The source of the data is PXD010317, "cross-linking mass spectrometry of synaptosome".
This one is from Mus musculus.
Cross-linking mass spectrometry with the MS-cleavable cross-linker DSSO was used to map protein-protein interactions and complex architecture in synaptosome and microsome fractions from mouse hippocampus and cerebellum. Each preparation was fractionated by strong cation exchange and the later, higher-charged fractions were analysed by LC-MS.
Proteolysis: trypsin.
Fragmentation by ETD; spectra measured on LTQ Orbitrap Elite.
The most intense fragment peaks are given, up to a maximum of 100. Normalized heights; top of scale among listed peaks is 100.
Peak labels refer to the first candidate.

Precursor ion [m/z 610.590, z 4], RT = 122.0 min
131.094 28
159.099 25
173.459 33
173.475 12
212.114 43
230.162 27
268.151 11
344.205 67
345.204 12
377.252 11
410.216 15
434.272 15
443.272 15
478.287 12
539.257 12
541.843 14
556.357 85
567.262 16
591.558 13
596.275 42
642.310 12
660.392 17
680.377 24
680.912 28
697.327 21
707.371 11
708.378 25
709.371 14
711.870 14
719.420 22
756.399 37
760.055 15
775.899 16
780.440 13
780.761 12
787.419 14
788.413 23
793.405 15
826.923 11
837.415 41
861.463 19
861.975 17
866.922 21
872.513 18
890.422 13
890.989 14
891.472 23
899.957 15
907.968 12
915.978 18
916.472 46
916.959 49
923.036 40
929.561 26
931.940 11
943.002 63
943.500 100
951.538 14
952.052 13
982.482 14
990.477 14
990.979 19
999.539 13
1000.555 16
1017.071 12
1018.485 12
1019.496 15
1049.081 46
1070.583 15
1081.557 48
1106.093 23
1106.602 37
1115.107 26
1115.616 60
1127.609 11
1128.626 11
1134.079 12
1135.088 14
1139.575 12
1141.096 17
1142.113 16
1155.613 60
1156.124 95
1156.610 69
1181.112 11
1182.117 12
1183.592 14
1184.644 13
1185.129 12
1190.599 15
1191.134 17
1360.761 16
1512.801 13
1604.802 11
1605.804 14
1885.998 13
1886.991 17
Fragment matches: z1 (131.094); c2 (212.114); z2 (230.162); z3 (344.205); c4 (410.216); z4 (443.272); c5 (539.257); z5 (556.357); c6 (596.275); c7 (697.327); z6 (719.420); c15(2+) (756.399); c17(2+) (861.463); z16(2+) (872.513); z17(2+) (923.036); z8 (929.561); c18(2+) (943.002); c18(2+) 13C (943.500); z18(2+) (951.538); c10 (982.482); c19(2+) (999.539); c20(2+) (1049.081); c11 (1081.557); c21(2+) (1106.093); c21(2+) 13C (1106.602); z21(2+) (1115.107); z21(2+) 13C (1115.616); c22(2+) (1155.613); c22(2+) 13C (1156.124)
Peptide matches:
1. GHTPEGTALTVHPPVLPYIVNVK 99%
Modified residues: none; Elemental formula: C113H179N29O31; Monoisotopic mass: 2438.3322 Da; Backbone bonds with an ion: 14 of 22; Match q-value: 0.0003; From protein: Nitric oxide-associated protein 1 (Noa1, Q9JJG9); Protein's organism: Mus musculus; Observed mass: 2438.331 Da